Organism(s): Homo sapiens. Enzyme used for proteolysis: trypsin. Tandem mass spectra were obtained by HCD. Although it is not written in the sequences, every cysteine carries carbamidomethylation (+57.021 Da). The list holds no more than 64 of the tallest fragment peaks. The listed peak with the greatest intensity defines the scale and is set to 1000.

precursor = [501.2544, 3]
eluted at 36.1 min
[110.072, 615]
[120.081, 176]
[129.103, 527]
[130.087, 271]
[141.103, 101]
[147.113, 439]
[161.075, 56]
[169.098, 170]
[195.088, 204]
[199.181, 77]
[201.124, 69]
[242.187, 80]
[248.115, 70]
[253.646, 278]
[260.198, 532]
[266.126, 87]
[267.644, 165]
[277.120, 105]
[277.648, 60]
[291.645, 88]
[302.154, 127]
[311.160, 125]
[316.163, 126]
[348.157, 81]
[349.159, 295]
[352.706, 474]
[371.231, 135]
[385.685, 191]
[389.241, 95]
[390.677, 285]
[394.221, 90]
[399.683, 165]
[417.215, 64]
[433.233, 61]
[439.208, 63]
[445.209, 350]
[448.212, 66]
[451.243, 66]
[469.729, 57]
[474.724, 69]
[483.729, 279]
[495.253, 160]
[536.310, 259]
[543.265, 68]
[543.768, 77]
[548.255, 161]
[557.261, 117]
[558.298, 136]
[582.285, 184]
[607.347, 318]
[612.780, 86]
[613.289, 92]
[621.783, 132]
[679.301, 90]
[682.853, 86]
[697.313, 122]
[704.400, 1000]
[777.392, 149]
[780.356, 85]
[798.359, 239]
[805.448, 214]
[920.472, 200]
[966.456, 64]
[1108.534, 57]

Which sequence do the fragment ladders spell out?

The neutral mass of the precursor (m/z 501.2544, 3+) is 1500.741 Da.

Series: y; read from: C-terminus; start: water plus a proton (19.018):
y1 147.113: +128.095 = K
y2 260.198: +113.085 = L/I
y3 389.241: +129.043 = E
y4 536.310: +147.069 = F
y5 607.347: +71.037 = A
y6 704.400: +97.053 = P
y7 805.448: +101.048 = T
y8 920.472: +115.024 = D
y10 1108.534: +188.062 = a gap (could be G + M, or S + T, in either order)
Last y -> MH+ (whole peptide): 393.21 = residues left unassigned

The b ions, taken from the N-terminus, build up from a proton (1.007):
b2 195.088: +194.081 = a gap (could be G + H, in either order)
b3 266.126: +71.038 = A
b4 394.221: +128.095 = K
b5 451.243: +57.022 = G
b6 582.285: +131.042 = M
b7 697.313: +115.028 = D
b8 798.359: +101.046 = T
b10 966.456: +168.097 = a gap (could be A + P, in either order)

So far the sequence reads {194.081}AKGMDTPAFELK, with masses in place of the unread parts. Mass does not tell L from I, so L stands for either.

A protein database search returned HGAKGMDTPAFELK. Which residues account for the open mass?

194.081 = HG (calculated 194.080)
Total: 1500.739 Da calculated, 1500.741 Da from the precursor.

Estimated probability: 99%
Assignments:
110.07 → imm H
120.08 → imm F
129.10 → y1-H2O
130.09 → y1-NH3
141.10 → PA-CO internal
147.11 → y1
169.10 → PA internal
195.09 → b2
242.19 → y2-H2O
248.12 → b3-H2O
260.20 → y2
266.13 → b3
277.12 → FE internal
291.65 → b6++
348.16 → AFE internal
349.16 → b7++
352.71 → y6++
371.23 → y3-H2O
389.24 → y3
390.68 → b8-H2O++
394.22 → b4
399.68 → b8++
417.22 → TPAF internal
433.23 → b5-H2O
439.21 → b9-H2O++
445.21 → PAFE internal
448.21 → b9++
451.24 → b5
474.72 → b10-H2O++
483.73 → b10++
495.25 → prec-H2O+++
536.31 → y4
548.26 → b11-H2O++
557.26 → b11++
558.30 → PAFEL internal
582.29 → b6
607.35 → y5
612.78 → b12-H2O++
621.78 → b12++
679.30 → b7-H2O
682.85 → y13++
697.31 → b7
704.40 → y6
780.36 → b8-H2O
798.36 → b8
805.45 → y7
920.47 → y8
966.46 → b10
1108.53 → y10